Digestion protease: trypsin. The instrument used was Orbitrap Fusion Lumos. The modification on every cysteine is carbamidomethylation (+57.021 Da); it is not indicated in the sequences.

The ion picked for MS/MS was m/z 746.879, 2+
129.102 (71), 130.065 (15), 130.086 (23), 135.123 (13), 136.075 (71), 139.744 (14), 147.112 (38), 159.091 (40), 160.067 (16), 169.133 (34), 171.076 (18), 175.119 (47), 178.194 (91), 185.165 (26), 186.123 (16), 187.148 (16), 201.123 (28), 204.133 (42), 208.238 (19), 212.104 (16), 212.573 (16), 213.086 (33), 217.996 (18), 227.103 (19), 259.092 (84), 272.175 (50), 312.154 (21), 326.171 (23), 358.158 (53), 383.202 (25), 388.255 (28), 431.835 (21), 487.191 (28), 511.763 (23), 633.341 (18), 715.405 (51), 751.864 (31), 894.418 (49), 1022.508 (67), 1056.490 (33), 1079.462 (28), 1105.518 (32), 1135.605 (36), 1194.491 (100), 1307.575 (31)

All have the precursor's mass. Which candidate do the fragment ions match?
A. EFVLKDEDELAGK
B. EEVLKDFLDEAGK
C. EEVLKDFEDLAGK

Result: C, EEVLKDFEDLAGK. How many b and y ions does each candidate match? 4 for A, 8 for B and 10 for C.

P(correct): 0.99
Assigned peaks:
- 129.102: y1-18
- 130.086: y1-17
- 147.112: y1
- 186.123: y2-18
- 204.133: y2
- 259.092: b2
- 358.158: b3
- 388.255: y4
- 511.763: y9(2+)
- 894.418: y8
- 1022.508: y9
- 1105.518: b9
- 1135.605: y10